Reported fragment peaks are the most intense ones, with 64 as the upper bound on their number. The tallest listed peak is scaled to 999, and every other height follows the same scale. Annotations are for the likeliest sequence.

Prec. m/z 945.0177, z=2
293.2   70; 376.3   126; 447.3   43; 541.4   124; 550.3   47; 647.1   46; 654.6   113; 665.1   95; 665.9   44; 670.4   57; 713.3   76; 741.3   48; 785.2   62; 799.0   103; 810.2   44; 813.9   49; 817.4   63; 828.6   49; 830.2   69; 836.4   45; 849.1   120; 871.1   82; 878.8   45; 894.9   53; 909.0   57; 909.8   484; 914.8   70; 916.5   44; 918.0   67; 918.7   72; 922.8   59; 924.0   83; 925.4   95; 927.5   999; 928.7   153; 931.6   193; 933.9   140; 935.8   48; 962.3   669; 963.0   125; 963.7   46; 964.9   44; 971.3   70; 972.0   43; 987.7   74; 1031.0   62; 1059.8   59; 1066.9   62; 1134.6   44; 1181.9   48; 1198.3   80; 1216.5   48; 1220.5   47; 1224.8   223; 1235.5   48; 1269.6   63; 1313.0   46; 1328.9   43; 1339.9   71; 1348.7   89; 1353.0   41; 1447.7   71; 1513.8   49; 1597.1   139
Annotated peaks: 927.5 [b7], 962.3 [y9], 909.8 [b7-H2O], 1224.8 [b10], 928.7 [b7+i], 1597.1 [b14], 541.4 [b3], 654.6 [b4], 665.1 [y6], 1348.7 [y13], 1447.7 [y14], 1339.9 [b11], 293.2 [y2], 828.6 [b6], 1235.5 [y12], 741.3 [b5], 550.3 [y5], 665.9 [y6+i]
Peptide: [TMT6plex]-VLVISSVPSLDTGVC[Carbamidomethyl]N, high
PTMs: a TMT 6/10/11-plex tag on the N-terminus and carbamidomethylation on C15 | Molecular formula: C79[13C]4H142N19[15N]O27S | Bond coverage: 9 of 15 | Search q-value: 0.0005 | Protein: Thiol peroxidase (PAPYR_3549, A0ABQ8UNY7) | Measured neutral mass: 1888.021 Da | Residues the ladder does not order: V1-L2, P8-L10, T12-V14, C15-N16

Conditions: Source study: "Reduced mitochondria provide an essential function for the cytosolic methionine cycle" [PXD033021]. Source species: Paratrimastix pyriformis. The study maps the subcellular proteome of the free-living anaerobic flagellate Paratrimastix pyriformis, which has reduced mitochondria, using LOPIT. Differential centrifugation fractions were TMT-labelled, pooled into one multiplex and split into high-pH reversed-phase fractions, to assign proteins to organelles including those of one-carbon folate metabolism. Sample conditions: material: cells; tmt channels: differential centrifugation subcellular fractions (LOPIT). Proteolysis was carried out with trypsin. Spectra from Orbitrap Fusion, fragmentation method CID. Fragment masses are of low resolution, good to about 0.5 m/z.